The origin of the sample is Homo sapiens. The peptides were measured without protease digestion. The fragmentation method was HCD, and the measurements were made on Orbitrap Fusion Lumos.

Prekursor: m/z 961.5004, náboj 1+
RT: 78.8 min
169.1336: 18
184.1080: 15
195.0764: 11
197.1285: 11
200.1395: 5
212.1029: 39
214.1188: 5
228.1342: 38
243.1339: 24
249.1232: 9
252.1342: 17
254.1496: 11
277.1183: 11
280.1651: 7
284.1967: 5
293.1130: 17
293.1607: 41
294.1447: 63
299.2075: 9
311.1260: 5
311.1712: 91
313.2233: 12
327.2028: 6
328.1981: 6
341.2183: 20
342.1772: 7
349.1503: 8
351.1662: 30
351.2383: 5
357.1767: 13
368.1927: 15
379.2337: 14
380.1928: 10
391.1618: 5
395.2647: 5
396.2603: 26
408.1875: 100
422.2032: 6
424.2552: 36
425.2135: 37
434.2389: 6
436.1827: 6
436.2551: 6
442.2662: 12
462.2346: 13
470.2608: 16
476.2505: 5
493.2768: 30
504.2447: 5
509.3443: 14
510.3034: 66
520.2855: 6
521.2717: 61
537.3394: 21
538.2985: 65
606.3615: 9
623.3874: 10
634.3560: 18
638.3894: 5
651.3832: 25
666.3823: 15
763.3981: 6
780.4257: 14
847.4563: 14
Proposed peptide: NPVGGLLEY [high]
PTMs: none; Calculated monoisotopic mass: 960.4916 Da; Matched intensity: 66%; Backbone bonds with an ion: 8 of 8; Protein's organism: Homo sapiens
Fragment assignments:
  169.1336 internal-PV-CO
  184.1080 a2
  197.1285 internal-PV
  212.1029 b2
  214.1188 internal-VGG
  228.1342 internal-GGL
  243.1339 internal-LE
  254.1496 internal-PVG
  284.1967 internal-GLL
  293.1130 y2-H2O
  311.1260 y2
  311.1712 b3
  327.2028 internal-VGGL
  341.2183 internal-GGLL
  351.1662 b4-NH3
  368.1927 b4
  408.1875 b5-NH3
  424.2552 internal-PVGGL
  425.2135 b5
  510.3034 a6
  520.2855 b6-H2O
  521.2717 b6-NH3
  537.3394 internal-PVGGLL
  538.2985 b6
  623.3874 a7
  634.3560 b7-NH3
  651.3832 b7
  763.3981 b8-NH3
  780.4257 b8
  847.4563 y8